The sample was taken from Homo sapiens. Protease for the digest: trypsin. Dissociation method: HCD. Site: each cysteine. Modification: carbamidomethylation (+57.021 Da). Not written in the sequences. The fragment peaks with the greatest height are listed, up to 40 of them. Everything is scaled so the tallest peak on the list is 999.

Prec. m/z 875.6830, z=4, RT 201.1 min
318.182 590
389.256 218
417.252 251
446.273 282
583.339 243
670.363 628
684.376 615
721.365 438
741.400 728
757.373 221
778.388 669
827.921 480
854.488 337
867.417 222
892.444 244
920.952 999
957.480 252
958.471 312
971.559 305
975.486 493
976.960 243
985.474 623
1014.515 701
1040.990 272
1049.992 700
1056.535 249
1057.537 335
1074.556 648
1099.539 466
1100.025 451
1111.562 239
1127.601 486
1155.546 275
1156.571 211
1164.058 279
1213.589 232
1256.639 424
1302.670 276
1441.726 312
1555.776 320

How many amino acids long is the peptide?
Length: 33 residues.

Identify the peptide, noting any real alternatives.
VAFVSAQNTGVVEVEEGEVNGQELCIASHSIAR
Assignment confidence: very strong

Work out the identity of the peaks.
318.182 (b3) | 389.256 (a4) | 417.252 (b4) | 446.273 (y4) | 583.339 (y5) | 670.363 (y6) | 721.365 (y13²⁺) | 741.400 (y7) | 778.388 (y14²⁺) | 827.921 (y15²⁺) | 854.488 (y8) | 892.444 (y16²⁺) | 920.952 (y17²⁺) | 957.480 (b10-H2O) | 958.471 (b10-NH3) | 975.486 (b10) | 976.960 (y18-NH3²⁺) | 985.474 (y18²⁺) | 1014.515 (y9) | 1040.990 (y19-H2O²⁺) | 1049.992 (y19²⁺) | 1056.535 (b11-H2O) | 1057.537 (b11-NH3) | 1074.556 (b11) | 1099.539 (y20²⁺) | 1127.601 (y10) | 1155.546 (y21-NH3²⁺) | 1164.058 (y21²⁺) | 1213.589 (y22²⁺) | 1256.639 (y11) | 1302.670 (b13) | 1441.726 (y13) | 1555.776 (y14)

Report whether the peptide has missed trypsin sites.
Zero missed sites.

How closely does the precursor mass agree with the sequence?
Referenced to the computed m/z of 875.6835, the error is -0.6 ppm.